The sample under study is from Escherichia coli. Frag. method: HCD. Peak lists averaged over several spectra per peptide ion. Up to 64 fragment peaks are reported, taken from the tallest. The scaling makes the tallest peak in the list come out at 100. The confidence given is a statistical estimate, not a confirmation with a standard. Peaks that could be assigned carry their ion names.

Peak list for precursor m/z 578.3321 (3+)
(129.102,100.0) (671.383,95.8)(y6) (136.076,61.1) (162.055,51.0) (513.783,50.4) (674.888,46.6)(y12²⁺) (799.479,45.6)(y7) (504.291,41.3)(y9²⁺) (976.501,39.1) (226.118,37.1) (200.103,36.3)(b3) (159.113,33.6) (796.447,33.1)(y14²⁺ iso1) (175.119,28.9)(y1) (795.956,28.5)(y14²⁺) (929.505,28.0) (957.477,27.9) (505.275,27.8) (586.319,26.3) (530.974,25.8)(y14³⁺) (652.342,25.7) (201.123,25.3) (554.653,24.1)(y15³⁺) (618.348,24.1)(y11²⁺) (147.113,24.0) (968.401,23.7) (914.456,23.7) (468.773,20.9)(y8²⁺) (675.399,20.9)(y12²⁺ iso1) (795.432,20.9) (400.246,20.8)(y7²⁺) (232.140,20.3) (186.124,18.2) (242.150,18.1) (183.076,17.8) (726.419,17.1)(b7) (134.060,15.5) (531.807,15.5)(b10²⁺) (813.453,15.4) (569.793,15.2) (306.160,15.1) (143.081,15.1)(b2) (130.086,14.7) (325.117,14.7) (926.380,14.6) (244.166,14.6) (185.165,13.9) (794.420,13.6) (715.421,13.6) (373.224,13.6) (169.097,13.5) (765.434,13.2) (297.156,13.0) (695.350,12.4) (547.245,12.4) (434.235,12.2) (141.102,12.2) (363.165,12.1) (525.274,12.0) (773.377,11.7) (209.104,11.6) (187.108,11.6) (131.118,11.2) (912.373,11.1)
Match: AAGK[Carbamidomethyl]LLDAHKGQLPTR (favoured); else [Carbamidomethyl]-AAGKLLDAHKGQLPTR (outside chance)
Too few site-determining ions to place the modification firmly.
From protein: Aconitate hydratase B (acnB, P36683)
Protein's organism: Escherichia coli